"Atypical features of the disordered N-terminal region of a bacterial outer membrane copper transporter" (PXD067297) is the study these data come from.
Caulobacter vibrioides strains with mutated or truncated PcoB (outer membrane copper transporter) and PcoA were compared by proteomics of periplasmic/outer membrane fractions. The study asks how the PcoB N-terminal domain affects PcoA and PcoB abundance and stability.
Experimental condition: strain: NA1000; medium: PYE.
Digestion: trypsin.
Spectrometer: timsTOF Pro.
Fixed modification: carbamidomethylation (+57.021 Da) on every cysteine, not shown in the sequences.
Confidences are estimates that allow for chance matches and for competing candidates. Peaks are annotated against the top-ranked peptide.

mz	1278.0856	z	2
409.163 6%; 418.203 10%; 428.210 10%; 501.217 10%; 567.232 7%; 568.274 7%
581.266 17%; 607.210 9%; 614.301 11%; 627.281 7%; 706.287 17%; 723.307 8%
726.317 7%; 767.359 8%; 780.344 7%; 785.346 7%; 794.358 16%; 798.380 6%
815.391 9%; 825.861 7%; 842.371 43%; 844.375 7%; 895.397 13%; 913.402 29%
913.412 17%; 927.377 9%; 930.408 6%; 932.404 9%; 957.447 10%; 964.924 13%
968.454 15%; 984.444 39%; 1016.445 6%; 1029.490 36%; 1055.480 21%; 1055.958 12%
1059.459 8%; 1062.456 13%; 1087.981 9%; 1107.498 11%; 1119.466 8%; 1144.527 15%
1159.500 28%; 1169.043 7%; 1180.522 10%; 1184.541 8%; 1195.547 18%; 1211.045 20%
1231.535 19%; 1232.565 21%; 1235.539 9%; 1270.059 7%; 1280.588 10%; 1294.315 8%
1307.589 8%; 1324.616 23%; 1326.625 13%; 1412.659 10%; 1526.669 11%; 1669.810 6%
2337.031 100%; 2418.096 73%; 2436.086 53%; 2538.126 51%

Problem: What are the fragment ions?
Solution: 627.281 is y5+; 785.346 is y7+ +GT; 842.371 is y8+ +G; 913.412 is y9+ +A; 984.444 is y10+ +A; 1055.480 is y11+ +A; 1324.616 is y14+ +PTA; 1526.669 is y16+ +DS; 428.210 is b4+; 815.391 is b8+; 930.408 is b9+ +D; 1029.490 is b10+ +V; 1144.527 is b11+ +D; 1231.535 is b12+ +S; 2337.031 is b24+; 2436.086 is b25+ +V; 895.397 is y9-H2O+; 1307.589 is y14-NH3+; 913.402 is b9-NH3+; 2418.096 is b25-H2O+

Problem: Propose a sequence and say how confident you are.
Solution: {"VDVNQGTTDVDSPTAAAAGGTMNYVT": "near certain"}